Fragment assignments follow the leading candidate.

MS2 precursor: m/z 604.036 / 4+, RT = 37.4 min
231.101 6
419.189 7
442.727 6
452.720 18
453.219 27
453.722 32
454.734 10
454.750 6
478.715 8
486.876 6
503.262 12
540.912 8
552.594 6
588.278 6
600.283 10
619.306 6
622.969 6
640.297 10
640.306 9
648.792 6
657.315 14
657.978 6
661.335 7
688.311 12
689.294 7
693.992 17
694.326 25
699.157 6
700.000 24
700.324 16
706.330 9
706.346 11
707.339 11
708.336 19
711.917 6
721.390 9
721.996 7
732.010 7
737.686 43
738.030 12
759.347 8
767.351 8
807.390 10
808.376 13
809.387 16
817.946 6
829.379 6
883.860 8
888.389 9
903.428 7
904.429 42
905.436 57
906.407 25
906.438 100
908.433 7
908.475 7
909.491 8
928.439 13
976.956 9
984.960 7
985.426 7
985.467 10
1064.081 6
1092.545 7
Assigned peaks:
mz,ion
721.39,y6
442.73,y7 2+
640.31,y10 2+
984.96,y16 2+
700.00,y17 3+
737.69,y18 3+
759.35,b7
700.32,y11-NH3 2+
985.47,y16 2+ isotope
First choice: DSLENSLHTHHEEYEFAINK
Conf.: strong
Close rivals: -
Modified residues: none
Formula: C105H153N29O37
Calculated mass: 2412.0982 Da
Explained intensity: 15%
Bonds covered: 7 of 19
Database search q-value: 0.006
Protein match: Transcription regulator TrmB N-terminal domain-containing protein (NEF87_001274, A0ABY6HQY6)
Protein positions: 604-623
Neutral mass: 2412.115 Da
Residues whose order the peaks leave open: D1-S2, N5-L7, H8-H10, H11-E13, E15-K20

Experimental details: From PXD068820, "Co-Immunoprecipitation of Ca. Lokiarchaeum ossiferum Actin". The sample was prepared from Candidatus Lokiarchaeum ossiferum. Sample conditions: material: formaldehyde-crosslinked cell lysate; treatment: anti-Lokiactin antibody pull-down; extract: immunoprecipitation, on-bead digest. The digest was prepared with trypsin. The instrument was timsTOF HT.